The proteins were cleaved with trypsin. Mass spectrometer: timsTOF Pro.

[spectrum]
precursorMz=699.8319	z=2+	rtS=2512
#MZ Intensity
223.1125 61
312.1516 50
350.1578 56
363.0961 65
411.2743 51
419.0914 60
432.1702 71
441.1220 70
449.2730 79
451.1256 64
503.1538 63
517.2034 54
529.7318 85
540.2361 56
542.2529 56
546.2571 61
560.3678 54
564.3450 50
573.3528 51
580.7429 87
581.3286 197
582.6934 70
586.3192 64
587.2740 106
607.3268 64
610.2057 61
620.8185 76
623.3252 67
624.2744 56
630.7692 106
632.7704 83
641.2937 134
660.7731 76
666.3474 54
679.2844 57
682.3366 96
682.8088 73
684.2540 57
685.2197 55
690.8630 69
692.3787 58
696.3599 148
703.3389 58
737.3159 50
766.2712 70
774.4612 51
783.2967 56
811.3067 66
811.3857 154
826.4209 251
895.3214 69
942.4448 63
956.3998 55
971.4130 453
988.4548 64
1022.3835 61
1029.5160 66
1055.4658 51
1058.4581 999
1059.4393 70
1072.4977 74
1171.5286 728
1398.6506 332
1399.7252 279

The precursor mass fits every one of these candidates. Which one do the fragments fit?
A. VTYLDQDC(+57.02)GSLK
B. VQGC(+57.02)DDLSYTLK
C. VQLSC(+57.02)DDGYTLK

Candidate C: VQLSC(+57.02)DDGYTLK. Compare the matched b and y ions: 0 for A, 1 for B and 7 for C.

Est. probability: 0.99
Marked peaks:
y5: 581.3286
y6: 696.3599
y7: 811.3857
y8: 971.4130
y9: 1058.4581
y9++: 529.7318
y10: 1171.5286
y11-H2O++: 641.2937
int SC(+57.02)D: 363.0961